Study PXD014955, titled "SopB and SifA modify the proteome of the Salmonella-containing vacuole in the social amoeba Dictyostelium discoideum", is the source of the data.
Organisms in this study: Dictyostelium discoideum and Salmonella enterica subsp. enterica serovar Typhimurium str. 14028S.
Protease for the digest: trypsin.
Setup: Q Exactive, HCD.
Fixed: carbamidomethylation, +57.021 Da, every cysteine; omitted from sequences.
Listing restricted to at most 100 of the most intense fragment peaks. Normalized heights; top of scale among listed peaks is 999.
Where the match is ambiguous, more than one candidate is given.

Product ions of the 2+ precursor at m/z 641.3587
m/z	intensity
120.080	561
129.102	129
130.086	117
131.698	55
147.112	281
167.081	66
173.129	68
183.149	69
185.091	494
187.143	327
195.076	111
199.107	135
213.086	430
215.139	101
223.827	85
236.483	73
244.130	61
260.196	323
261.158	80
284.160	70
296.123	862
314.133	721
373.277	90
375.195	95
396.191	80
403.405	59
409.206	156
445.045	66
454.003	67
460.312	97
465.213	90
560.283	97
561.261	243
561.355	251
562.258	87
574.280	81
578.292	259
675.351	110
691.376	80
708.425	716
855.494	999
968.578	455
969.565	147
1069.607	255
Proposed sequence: DPTLFFTSIIK
Posterior probability: 0.99
Modifications: none
Formula: C62H96N12O17
Monoisotopic mass: 1280.7016 Da
Precursor error: +0.9 ppm
Backbone bonds with an ion: 9 of 10
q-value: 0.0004
Protein match: TSET complex member tstA (tstA, Q54NU8)
Residues: 34-44
Taxon: Dictyostelium discoideum
Neutral mass: 1280.703 Da
Annotation:
* 120.08 = imm. F
* 129.10 = y1-18
* 130.09 = y1-17
* 147.11 = y1
* 185.09 = a2
* 187.14 = internal TL-28
* 195.08 = b2-18
* 199.11 = internal PT
* 213.09 = b2
* 215.14 = internal TL
* 260.20 = y2
* 261.16 = internal LF
* 296.12 = b3-18
* 314.13 = b3
* 373.28 = y3
* 396.19 = internal FFT
* 409.21 = b4-18
* 460.31 = y4
* 561.36 = y5
* 574.28 = b5
* 708.43 = y6
* 855.49 = y7
* 968.58 = y8